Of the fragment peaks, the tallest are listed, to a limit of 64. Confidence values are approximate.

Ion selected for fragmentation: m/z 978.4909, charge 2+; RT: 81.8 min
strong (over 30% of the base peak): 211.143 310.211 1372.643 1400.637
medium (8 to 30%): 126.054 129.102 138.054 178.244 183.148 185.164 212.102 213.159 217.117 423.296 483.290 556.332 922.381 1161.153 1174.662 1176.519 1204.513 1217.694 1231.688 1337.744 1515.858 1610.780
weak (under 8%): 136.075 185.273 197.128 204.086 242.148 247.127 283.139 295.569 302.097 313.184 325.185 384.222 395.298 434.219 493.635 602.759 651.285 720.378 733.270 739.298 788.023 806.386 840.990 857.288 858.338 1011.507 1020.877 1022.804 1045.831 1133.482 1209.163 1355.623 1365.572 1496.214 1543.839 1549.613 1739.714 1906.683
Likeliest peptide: DADSTEFRPNAPVPLVID, probability 0.99
Taxon: Homo sapiens | Precursor neutral mass: 1954.967 Da | Stretches of unproven order: D1-D3, S4-E6, F7-R8, P9-N10, P14-L15, I17-D18
Labelled peaks:
247.127 y_2
283.139 PNA internal
302.097 b_3
310.211 VPL internal
423.296 PLVI internal
556.332 y_5
602.759 b_11²⁺
651.285 b_12²⁺
922.381 b_8
1133.482 b_10
1176.519 a_11
1204.513 b_11
1337.744 y_12
1372.643 a_13
1400.637 b_13
1610.780 b_15

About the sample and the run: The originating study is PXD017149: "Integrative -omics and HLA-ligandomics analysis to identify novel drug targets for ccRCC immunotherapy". This one is from Homo sapiens. Recorded for this sample: material: tumor tissue; clinical group: clear cell renal cell carcinoma; extract: HLA class II peptides (Tü39 and L243 immunoprecipitation). The peptides were not produced by a protease digestion step. Instrument: LTQ Orbitrap, HCD.